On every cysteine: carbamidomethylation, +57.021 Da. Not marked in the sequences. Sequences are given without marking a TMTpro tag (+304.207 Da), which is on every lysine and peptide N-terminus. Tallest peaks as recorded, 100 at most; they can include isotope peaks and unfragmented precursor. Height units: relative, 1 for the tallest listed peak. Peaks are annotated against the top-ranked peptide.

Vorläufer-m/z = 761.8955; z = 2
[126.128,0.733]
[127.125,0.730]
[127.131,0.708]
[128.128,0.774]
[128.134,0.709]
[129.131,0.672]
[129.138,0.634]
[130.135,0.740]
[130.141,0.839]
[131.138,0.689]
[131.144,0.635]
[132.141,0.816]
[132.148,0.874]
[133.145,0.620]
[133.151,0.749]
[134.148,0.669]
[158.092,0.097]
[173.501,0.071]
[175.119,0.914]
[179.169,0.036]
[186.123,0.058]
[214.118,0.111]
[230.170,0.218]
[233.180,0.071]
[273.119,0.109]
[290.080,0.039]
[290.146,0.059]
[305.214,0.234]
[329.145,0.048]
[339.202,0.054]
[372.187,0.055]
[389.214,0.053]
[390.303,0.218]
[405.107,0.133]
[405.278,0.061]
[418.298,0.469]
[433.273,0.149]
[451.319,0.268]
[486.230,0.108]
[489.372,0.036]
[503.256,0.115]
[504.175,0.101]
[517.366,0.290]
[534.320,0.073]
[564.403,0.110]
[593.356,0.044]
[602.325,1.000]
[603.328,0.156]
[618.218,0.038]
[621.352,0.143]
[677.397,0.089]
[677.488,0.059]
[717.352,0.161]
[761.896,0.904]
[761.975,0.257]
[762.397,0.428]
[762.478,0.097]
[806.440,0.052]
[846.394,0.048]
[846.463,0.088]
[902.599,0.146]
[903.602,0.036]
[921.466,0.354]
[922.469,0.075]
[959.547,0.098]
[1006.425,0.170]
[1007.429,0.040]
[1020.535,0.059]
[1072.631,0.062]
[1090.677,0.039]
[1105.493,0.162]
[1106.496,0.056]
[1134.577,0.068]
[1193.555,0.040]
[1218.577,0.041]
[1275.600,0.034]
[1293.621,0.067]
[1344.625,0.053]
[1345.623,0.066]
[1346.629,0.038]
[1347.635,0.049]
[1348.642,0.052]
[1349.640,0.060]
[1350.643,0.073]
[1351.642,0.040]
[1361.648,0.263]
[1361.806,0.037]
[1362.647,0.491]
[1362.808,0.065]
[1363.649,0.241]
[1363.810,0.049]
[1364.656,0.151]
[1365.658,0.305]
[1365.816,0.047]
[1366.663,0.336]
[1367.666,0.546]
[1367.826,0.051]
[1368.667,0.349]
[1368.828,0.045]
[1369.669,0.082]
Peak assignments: 175.119 is y1 +R | 290.146 is y2 +D | 389.214 is y3 +V | 503.256 is y4 +N | 602.325 is y5 +V | 717.352 is y6 +D | 846.394 is y7 +E | 1006.425 is y8 +C | 1105.493 is y9 +V | 418.298 is b1 +L | 517.366 is b2 +V | 677.397 is b3 +C | 806.440 is b4 +E | 921.466 is b5 +D | 1020.535 is b6 +V | 1134.577 is b7 +N | 158.092 is y1-17 | 273.119 is y2-17 | 372.187 is y3-17 | 486.230 is y4-17 | 390.303 is a1 | 489.372 is a2 | 761.896 is p^2 | 186.123 is int(VN-28) | 214.118 is int(VN) | 290.080 is int(CE) | 329.145 is int(DVN) | 405.107 is int(CED) | 504.175 is int(VCED) | 305.214 is intact tag | 126.128 is reporter | 127.125 is reporter | 127.131 is reporter | 128.128 is reporter | 128.134 is reporter | 129.131 is reporter | 129.138 is reporter | 130.135 is reporter | 130.141 is reporter | 131.138 is reporter | 131.144 is reporter | 132.141 is reporter | 132.148 is reporter | 133.145 is reporter | 133.151 is reporter | 134.148 is reporter | 603.328 is y5 isotope | 762.397 is p^2 isotope | 922.469 is b5 isotope | 1007.429 is y8 isotope | 1106.496 is y9 isotope
Suggested sequence: LVCEDVNVDR, very strong
PTMs: only the fixed ones; Formula: C57[13C]7H108N16[15N]2O22S; Intensity explained: 76%; From protein: Rap1 GTPase-activating protein (Rap1gap, A0A8I5ZN32); Location: 223-232; Taxon: Rattus norvegicus; Order not fixed by the main ion series: none
Another precursor seems to contribute: QTSPQLIK/2 at m/z 761.98, with 451.319 is y1 | 534.320 is b2 | 564.403 is y2 | 621.352 is b3 | 677.488 is y3 | 846.463 is b5 | 902.599 is y5 | 959.547 is b6 | 1072.631 is b7 | 1090.677 is y7

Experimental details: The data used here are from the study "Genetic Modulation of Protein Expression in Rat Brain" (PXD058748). The sample comes from Rattus norvegicus. Proteolytic enzyme: trypsin. Instrument = Orbitrap Fusion; fragmentation = HCD.